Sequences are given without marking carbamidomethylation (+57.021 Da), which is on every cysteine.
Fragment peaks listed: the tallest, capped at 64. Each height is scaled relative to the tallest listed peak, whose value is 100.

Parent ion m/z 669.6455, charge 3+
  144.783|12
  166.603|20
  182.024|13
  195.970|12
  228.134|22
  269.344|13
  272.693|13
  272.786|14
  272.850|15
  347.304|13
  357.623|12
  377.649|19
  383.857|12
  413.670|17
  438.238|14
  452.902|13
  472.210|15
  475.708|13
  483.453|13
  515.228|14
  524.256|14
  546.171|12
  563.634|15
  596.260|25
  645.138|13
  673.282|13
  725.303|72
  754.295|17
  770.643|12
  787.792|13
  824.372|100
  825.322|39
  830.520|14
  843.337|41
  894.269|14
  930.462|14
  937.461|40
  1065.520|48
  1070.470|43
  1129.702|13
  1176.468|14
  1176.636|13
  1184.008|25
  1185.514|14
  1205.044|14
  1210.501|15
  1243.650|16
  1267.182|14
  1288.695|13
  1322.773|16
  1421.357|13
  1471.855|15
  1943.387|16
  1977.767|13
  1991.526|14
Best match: (+43.01)-HQDFNSAVQLVENFCR
P(correct): 90%
Modified residues: carbamylation on the N-terminus
Molecular formula: C85H127N27O28S
Precursor error: +4.1 ppm
Intensity explained: 44%
Bond coverage: 6 of 15
From protein: Prothrombin (F2, P00734)
Protein positions: 248-263
Protein's organism: Homo sapiens
Order not fixed by the main ion series: H1-A7, N13-R16
Annotation: 228.134 (internal VQ) | 377.649 (b6-H2O++) | 524.256 (y8-H2O++) | 596.260 (y4) | 725.303 (y5) | 754.295 (b6-H2O) | 824.372 (y6) | 825.322 (b7-H2O) | 843.337 (b7) | 937.461 (y7) | 1065.520 (y8) | 1070.470 (b9)

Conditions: Source organism: Homo sapiens. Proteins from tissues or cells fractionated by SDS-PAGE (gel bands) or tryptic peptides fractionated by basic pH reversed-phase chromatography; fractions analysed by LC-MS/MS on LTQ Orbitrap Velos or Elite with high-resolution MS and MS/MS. The sample: clinical group: histologically normal; time: adult; material: esophagus; extract: basic reversed-phase peptide fractionation; method: basic reversed-phase fractionation, LTQ Orbitrap Velos; fraction: 17. Proteolysis was carried out with trypsin. The fragments were produced by HCD.